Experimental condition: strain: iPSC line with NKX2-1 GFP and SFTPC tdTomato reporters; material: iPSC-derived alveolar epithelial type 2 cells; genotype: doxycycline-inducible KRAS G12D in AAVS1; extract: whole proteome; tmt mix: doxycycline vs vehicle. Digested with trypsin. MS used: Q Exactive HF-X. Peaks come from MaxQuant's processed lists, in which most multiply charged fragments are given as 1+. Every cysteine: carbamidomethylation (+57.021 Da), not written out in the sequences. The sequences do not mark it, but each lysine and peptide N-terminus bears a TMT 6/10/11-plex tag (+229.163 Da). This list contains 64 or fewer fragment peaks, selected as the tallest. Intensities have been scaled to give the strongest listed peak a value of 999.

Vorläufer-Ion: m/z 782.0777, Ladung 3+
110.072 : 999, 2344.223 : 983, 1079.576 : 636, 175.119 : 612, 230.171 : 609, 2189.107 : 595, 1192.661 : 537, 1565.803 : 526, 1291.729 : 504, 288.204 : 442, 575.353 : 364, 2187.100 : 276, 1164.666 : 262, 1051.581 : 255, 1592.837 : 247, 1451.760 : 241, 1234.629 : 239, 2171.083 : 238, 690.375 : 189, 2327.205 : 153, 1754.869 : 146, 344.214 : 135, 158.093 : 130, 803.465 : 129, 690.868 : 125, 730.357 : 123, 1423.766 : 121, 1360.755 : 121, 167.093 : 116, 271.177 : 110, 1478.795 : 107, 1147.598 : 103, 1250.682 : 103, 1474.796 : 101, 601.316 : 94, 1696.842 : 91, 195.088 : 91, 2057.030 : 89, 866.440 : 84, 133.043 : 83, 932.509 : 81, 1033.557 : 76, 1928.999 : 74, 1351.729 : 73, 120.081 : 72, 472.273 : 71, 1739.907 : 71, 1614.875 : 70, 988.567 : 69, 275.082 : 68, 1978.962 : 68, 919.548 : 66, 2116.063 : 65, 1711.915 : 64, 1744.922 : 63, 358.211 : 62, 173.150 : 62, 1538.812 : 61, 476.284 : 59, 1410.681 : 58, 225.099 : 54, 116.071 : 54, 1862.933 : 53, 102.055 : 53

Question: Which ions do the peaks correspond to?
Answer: 175.12 is y1; 288.20 is y2; 866.44 is y7; 1614.88 is y11; 344.21 is b1; 472.27 is b2; 601.32 is b3; 730.36 is b4; 1250.68 is b6; 1478.80 is b8; 1592.84 is b9; 1739.91 is b10; 2057.03 is b13; 158.09 is y1-NH3; 271.18 is y2-NH3; 1711.92 is a10; 2344.22 is prec; 102.06 is immonium E; 120.08 is immonium F; 230.17 is intact tag

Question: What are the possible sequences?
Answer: NQEEYKEVNFTSELR (confident, 99%)

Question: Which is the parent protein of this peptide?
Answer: Targeting protein for Xklp2 (TPX2, Q9ULW0), residues 274 to 288.